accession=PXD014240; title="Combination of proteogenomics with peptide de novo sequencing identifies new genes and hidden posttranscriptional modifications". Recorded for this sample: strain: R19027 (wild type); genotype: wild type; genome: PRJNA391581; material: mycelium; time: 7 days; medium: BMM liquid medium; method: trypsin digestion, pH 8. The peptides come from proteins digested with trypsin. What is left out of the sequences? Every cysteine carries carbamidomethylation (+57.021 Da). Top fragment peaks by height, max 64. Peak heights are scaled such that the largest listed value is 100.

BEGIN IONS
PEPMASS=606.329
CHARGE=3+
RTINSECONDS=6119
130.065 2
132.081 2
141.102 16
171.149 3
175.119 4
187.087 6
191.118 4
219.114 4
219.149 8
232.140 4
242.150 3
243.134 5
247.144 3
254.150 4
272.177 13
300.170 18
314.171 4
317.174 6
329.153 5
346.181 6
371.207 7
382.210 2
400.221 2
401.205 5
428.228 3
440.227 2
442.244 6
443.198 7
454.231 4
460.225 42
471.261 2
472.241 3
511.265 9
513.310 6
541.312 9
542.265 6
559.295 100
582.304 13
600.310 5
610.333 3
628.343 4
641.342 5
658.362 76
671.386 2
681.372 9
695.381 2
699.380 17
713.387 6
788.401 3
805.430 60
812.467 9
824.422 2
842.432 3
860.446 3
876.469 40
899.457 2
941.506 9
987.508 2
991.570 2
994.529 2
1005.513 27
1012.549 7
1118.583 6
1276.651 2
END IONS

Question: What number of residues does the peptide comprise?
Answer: Residue count: 17.

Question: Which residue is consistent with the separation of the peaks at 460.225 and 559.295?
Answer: The step is 99.070; valine (V) has residue mass 99.068 and matches it.

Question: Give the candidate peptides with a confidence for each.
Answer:
* LWAAVSALEAFVVNNGR (0.99)

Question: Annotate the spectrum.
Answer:
ion	m/z
y1	175.119
internal AF-CO	191.118
internal AF	219.114
internal FV-CO	219.149
y2	232.140
internal AAV	242.150
internal LE	243.134
internal FV	247.144
a2	272.177
b2	300.170
internal ALE	314.171
y3-NH3	329.153
y3	346.181
b3	371.207
internal SALE	401.205
internal WAAV	428.228
b4	442.244
y4-NH3	443.198
y4	460.225
b5	541.312
y5-NH3	542.265
y5	559.295
b6-H2O	610.333
b6	628.343
y6-NH3	641.342
y6	658.362
a7	671.386
b7-H2O	681.372
b7	699.380
y7-NH3	788.401
y7	805.430
b8	812.467
y8	876.469
b9	941.506
y9-H2O	987.508
b10-H2O	994.529
y9	1005.513
b10	1012.549
y10	1118.583
y12	1276.651

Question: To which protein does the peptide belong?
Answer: Ornithine carbamoyltransferase, mitochondrial (SMACR_02389, A0A8S8ZQK0), residues 345 to 361.

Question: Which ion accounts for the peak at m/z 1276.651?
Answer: For m/z 1276.651, the assignment is y12: the last 12 residues (SALEAFVVNNGR), charge 1+.

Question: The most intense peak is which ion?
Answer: The m/z 559.295 peak is y5, meaning the last 5 residues (VNNGR), charge 1+.